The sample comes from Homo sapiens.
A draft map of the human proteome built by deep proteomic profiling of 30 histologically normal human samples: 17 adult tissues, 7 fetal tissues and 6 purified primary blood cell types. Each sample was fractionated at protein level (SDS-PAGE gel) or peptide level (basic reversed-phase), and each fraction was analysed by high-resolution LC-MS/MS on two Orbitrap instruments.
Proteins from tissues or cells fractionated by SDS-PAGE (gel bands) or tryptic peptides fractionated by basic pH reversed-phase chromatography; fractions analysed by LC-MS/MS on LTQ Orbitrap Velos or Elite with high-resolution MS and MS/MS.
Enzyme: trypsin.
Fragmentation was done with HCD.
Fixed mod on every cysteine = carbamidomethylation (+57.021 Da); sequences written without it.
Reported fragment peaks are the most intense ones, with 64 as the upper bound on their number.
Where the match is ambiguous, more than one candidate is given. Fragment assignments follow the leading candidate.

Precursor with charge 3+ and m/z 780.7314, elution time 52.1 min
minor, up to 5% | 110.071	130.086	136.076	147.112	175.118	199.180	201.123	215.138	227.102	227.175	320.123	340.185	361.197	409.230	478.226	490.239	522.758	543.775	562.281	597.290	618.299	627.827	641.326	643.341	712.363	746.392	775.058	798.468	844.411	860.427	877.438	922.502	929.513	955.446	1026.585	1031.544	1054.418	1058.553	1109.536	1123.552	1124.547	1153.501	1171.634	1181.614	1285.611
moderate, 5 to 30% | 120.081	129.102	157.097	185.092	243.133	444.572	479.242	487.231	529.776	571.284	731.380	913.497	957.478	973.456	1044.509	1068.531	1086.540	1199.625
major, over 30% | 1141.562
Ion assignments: 175.118 = y1 +R, 361.197 = y2 +W, 490.239 = y3 +E, 618.299 = y4 +Q, 731.380 = y5 +L, 860.427 = y6 +E, 957.478 = y7 +P, 479.242 = y7²⁺, 1044.509 = y8 +S, 522.758 = y8²⁺, 1141.562 = y9 +P, 571.284 = y9²⁺, 627.827 = y10²⁺ +I, 243.133 = b2 +LE, 973.456 = b10, 487.231 = b10²⁺, 1086.540 = b11 +L, 543.775 = b11²⁺, 1199.625 = b12 +I, 1123.552 = y9-H2O, 562.281 = y9-H2O²⁺, 955.446 = b10-H2O, 478.226 = b10-H2O²⁺, 1068.531 = b11-H2O, 1181.614 = b12-H2O, 215.138 = a2, 1171.634 = a12, 775.058 = precursor-NH3³⁺, 157.097 = PS-CO internal, 185.092 = PS internal, 199.180 = LI-CO internal, 227.102 = PE internal, 227.175 = LI internal, 340.185 = PEL internal, 597.290 = PELQE internal, 1124.547 = y9-H2O isotope
Proposed sequence: LENSKN(deam)GTAGLIPSPELQEWR, 0.85 / LEN(deam)SKNGTAGLIPSPELQEWR, 0.15
The peaks do not settle the modification site.
Molecular formula: C102H162N28O35 | Precursor error: -1.4 ppm | Protein match: Peripheral plasma membrane protein CASK (CASK, O14936) | Species: Homo sapiens | Order not shown by the fragments: L1-E2, N3-G10